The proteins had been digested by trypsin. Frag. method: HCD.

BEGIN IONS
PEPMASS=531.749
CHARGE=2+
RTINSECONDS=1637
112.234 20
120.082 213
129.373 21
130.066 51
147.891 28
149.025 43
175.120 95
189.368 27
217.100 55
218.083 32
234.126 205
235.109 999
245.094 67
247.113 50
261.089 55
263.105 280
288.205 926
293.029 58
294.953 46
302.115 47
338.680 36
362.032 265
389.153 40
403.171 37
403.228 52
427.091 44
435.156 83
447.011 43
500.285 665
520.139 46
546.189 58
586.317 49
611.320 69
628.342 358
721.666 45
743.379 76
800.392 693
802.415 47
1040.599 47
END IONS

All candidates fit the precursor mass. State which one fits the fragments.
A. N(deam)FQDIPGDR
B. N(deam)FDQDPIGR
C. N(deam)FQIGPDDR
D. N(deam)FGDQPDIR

(D)
b and y ions with a match: 3 for A, 3 for B, 3 for C and 9 for D.

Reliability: near certain, 99%
What each peak is:
175.120 → y1
288.205 → y2
403.228 → y3
500.285 → y4
628.342 → y5
743.379 → y6
800.392 → y7
263.105 → b2
435.156 → b4
611.320 → y5-NH3
245.094 → b2-H2O
302.115 → b3-H2O
546.189 → b5-NH3
235.109 → a2
120.082 → Imm-F